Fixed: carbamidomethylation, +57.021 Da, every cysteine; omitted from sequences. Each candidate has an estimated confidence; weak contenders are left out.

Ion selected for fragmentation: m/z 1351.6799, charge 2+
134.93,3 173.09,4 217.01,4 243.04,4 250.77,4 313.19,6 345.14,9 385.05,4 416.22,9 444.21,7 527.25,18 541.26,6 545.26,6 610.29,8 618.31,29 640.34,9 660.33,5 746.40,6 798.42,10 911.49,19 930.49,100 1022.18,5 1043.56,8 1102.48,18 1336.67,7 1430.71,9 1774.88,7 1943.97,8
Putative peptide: ATDGVTLTGINQTGDQSLPSKPSSTLN
Estimated probability: 0.90
Share of listed intensity explained: 74%
Bond coverage: 10 of 26
Organism: Homo sapiens
Neutral mass: 2701.345 Da
Interpreted peaks: 618.31 [y6], 746.40 [y7], 930.49 [y9], 1043.56 [y10], 1430.71 [y14], 1943.97 [y19], 173.09 [b2], 345.14 [b4], 444.21 [b5], 545.26 [b6], 416.22 [y4-H2O], 527.25 [b6-H2O], 640.34 [b7-H2O], 911.49 [b10-H2O], 313.19 [internal PSK]

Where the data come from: Source species: Homo sapiens. Fragmented using HCD.